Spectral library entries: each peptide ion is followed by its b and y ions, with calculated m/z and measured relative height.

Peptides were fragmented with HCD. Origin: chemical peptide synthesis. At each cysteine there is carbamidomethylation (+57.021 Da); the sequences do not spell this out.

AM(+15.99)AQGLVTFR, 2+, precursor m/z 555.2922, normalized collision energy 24
175.119 4 y1
219.080 53 b2
290.117 20 b3
322.187 6 y2
410.737 1 y7(2+)
418.175 12 b4
423.235 23 y3
446.256 2 y8(2+)
475.197 3 b5
519.774 12 y9(2+)
522.303 23 y4
588.281 7 b6
635.388 8 y5
687.349 6 b7
692.409 56 y6
788.397 1 b8
820.468 31 y7
891.505 100 y8
935.466 1 b9

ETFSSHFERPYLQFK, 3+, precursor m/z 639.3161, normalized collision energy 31
147.113 30 y1
231.098 19 b2
294.181 39 y2
378.166 1 b3
398.224 3 y6(2+)
422.240 6 y3
476.274 8 y7(2+)
535.324 5 y4
540.795 12 y8(2+)
561.254 2 b9(2+)
614.330 38 y9(2+)
682.859 55 y10(2+)
689.289 1 b6
691.312 1 b11(2+)
698.387 2 y5
726.375 56 y11(2+)
747.854 11 b12(2+)
769.891 100 y12(2+)
795.440 14 y6
811.884 8 b13(2+)
836.357 1 b7
843.425 80 y13(2+)
885.418 5 b14(2+)
893.949 15 y14(2+)
951.541 4 y7
1080.584 6 y8
1227.652 10 y9
1494.701 1 b12

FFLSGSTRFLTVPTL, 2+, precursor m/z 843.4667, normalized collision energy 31
132.102 1 y1
233.150 18 y2
295.144 23 b2
330.202 100 y3
408.228 4 b3
429.271 5 y4
448.735 1 b8(2+)
495.260 1 b4
522.269 1 b9(2+)
578.811 1 b10(2+)
596.340 1 y11(2+)
629.335 2 b11(2+)
678.869 1 b12(2+)
896.462 3 b8
1043.531 2 b9
1047.620 1 y9
1134.652 2 y10
1156.615 5 b10
1191.673 5 y11
1257.663 10 b11
1278.705 10 y12
1356.731 49 b12
1391.789 6 y13

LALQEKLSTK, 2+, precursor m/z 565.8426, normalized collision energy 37
147.113 27 y1
185.128 100 b2
248.160 17 y2
298.213 10 b3
335.193 37 y3
417.240 12 y7(2+)
426.271 3 b4
448.277 33 y4
473.782 49 y8(2+)
509.301 31 y9(2+)
555.314 4 b5
576.372 35 y5
683.409 8 b6
705.414 65 y6
796.493 5 b7
833.473 52 y7
883.525 2 b8
946.557 42 y8
1017.594 17 y9

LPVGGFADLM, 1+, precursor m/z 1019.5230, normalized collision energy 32
150.058 3 y1
211.144 39 b2
263.142 6 y2
310.213 17 b3
367.234 18 b4
424.255 17 b5
571.324 28 b6
642.361 18 b7
710.318 5 y7
757.388 100 b8
870.472 19 b9
906.439 30 y9

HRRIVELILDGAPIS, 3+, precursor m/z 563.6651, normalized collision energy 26
106.050 3 y1
110.071 1 Imm-H
219.134 1 y2
282.180 1 b4(2+)
316.187 12 y3
396.235 1 b6(2+)
450.268 1 b3
509.319 1 b8(2+)
565.861 1 b9(2+)
623.375 4 b10(2+)
651.886 12 b11(2+)
687.404 100 b12(2+)
735.931 1 b13(2+)
792.473 6 b14(2+)

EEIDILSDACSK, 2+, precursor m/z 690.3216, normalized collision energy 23
147.113 2 y1
234.145 5 y2
259.092 31 b2
372.177 10 b3
394.175 6 y3
447.223 1 y8(2+)
465.213 8 y4
487.203 19 b4
504.737 1 y9(2+)
561.279 8 y10(2+)
580.240 16 y5
600.288 22 b5
625.800 1 y11(2+)
667.272 81 y6
713.372 10 b6
780.356 100 y7
800.404 3 b7
893.440 20 y8
915.431 1 b8
986.468 1 b9
1008.467 42 y9
1121.551 20 y10
1146.498 1 b10

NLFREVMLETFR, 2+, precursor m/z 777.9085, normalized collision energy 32
175.119 100 y1
228.134 53 b2
322.187 14 y2
375.203 22 b3
380.211 5 b6(2+)
423.235 87 y3
445.731 7 b7(2+)
531.304 25 b4
552.278 23 y4
590.811 10 y9(2+)
660.346 16 b5
664.345 23 y10(2+)
665.362 26 y5
720.887 8 y11(2+)
759.415 32 b6
796.402 62 y6
890.455 44 b7
895.471 49 y7
1003.539 36 b8
1024.513 71 y8
1132.582 93 b9
1233.630 35 b10
1380.698 25 b11

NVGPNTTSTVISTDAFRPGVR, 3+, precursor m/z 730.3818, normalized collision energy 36
175.119 40 y1
214.119 40 b2
271.140 10 b3
401.738 40 y7(2+)
428.262 32 y4
509.775 5 y9(2+)
553.291 15 y10(2+)
584.363 4 y5
609.833 26 y11(2+)
659.367 21 y12(2+)
709.891 34 y13(2+)
753.407 79 y14(2+)
802.468 28 y7
803.931 65 y15(2+)
854.455 45 y16(2+)
911.476 28 y17(2+)
917.495 8 y8
960.003 33 y18(2+)
988.513 100 y19(2+)
1105.575 7 y10
1218.659 7 y11

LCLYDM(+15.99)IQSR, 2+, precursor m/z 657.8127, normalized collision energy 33
175.119 14 y1
262.151 17 y2
274.122 100 b2
325.668 1 y5(2+)
383.182 1 y6(2+)
387.206 17 b3
390.210 16 y3
464.713 3 y7(2+)
503.294 11 y4
521.255 2 y8(2+)
601.271 6 y9(2+)
650.329 18 y5
765.356 44 y6
812.332 2 b6
928.419 60 y7
1041.503 50 y8
1201.534 5 y9